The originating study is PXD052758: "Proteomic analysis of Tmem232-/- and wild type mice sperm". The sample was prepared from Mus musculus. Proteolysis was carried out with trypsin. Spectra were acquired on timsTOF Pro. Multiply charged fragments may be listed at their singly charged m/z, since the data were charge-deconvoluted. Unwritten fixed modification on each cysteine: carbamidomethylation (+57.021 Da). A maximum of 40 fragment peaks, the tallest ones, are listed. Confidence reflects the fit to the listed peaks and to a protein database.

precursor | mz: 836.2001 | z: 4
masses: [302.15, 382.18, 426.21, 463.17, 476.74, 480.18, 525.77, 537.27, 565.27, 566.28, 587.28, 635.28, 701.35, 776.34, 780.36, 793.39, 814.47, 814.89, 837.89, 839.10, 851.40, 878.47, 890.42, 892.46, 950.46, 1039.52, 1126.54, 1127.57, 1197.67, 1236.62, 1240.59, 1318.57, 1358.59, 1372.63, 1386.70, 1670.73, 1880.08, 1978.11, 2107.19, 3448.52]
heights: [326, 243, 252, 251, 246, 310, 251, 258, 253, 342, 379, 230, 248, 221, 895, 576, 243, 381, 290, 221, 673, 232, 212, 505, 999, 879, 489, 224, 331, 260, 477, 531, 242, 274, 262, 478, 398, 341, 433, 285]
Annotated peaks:
- y7, 814.47
- y16, 1880.08
- y19, 2107.19
- b5, 565.27
- b7, 780.36
- b8, 851.40
- b8 2+, 426.21
- b9, 950.46
- b6-NH3, 635.28
- b7-NH3 2+, 382.18
Interpretation: HNAELSQAVVDAGAVPLLVLCIQEPETALKR
Reliability: about even